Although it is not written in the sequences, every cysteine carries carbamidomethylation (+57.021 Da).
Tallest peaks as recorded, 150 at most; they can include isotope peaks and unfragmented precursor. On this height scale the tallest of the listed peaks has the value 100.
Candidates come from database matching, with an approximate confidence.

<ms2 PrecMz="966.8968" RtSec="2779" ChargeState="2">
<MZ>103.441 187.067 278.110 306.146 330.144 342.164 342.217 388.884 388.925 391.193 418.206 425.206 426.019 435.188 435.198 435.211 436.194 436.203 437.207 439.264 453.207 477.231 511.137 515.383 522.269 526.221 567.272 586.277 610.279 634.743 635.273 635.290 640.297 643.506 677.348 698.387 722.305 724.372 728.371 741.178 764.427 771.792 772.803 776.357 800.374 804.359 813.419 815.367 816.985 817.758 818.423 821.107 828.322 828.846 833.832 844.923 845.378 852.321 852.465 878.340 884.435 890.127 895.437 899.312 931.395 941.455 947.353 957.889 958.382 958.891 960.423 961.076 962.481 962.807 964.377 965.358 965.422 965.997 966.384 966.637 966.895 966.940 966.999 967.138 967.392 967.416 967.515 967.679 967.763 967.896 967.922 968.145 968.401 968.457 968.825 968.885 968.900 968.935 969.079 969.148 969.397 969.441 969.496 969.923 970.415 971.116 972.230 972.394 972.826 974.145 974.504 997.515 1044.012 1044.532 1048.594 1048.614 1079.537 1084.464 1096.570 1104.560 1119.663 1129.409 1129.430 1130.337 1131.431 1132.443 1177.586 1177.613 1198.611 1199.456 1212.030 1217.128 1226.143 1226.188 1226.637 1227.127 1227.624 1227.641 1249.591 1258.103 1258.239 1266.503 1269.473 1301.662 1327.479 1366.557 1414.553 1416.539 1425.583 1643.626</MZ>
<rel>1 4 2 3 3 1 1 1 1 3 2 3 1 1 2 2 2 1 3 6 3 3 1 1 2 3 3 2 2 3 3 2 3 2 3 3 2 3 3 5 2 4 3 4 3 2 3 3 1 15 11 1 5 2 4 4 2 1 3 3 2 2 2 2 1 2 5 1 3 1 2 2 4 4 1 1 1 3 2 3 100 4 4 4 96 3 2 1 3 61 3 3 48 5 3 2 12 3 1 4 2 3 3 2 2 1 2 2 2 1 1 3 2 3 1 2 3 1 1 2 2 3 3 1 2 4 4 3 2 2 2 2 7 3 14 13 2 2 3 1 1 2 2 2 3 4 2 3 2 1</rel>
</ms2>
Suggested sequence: NYIEFHCNMDGYVDR (prob. 0.55)
Ions assigned:
966.90  precursor^2+
947.35  b7-NH3
1129.43  y9
391.19  b3
958.38  precursor-NH3^2+
804.36  b6
278.11  b2
957.89  precursor-H2O^2+
958.89  precursor-NH3^2+ isotope

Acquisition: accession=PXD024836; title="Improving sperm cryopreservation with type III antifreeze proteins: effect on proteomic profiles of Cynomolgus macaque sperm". Sample conditions: organism: Macaca fascicularis; material: sperm. Protein digestion was performed with trypsin. Spectrometer: timsTOF Pro.